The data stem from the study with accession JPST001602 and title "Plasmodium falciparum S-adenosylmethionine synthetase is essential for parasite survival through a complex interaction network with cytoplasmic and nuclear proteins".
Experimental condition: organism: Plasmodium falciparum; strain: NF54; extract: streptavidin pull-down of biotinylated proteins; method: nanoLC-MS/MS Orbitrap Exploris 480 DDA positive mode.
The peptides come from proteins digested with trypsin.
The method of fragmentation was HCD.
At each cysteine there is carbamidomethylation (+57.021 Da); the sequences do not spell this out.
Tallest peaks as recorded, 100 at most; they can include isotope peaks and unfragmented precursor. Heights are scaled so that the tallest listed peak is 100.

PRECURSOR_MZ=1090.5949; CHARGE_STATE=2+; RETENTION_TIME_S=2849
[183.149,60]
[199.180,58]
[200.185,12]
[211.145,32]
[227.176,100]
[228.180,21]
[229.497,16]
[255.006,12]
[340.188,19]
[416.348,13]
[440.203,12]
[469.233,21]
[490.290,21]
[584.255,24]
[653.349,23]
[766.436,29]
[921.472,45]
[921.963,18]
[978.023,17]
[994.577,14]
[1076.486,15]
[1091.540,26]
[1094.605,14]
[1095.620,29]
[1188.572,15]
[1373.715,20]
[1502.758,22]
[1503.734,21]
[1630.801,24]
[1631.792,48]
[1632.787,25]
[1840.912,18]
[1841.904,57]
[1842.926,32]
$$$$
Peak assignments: 490.290 = y4, 653.349 = y5 +Y, 766.436 = y6 +L, 1094.605 = y9 +TQV, 1630.801 = y13, 1840.912 = y15 +PI, 227.176 = b2 +LI, 199.180 = a2, 340.188 = internal-PIE, 469.233 = internal-PIEE, 584.255 = internal-PIEED, 200.185 = a2 isotope, 228.180 = b2 isotope
Assignment: LIIPIEEDYTQVLYEITK
Confidence: 90%
Mods: none
Elemental formula: C102H162N20O32
Theoretical neutral mass: 2179.1664 Da
Precursor mass error: +4.1 ppm
Intensity explained: 41%
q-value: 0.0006
Measured neutral mass: 2179.175 Da
Order not shown by the fragments: P4-I5, E6-Y9, T10-V12, E15-K18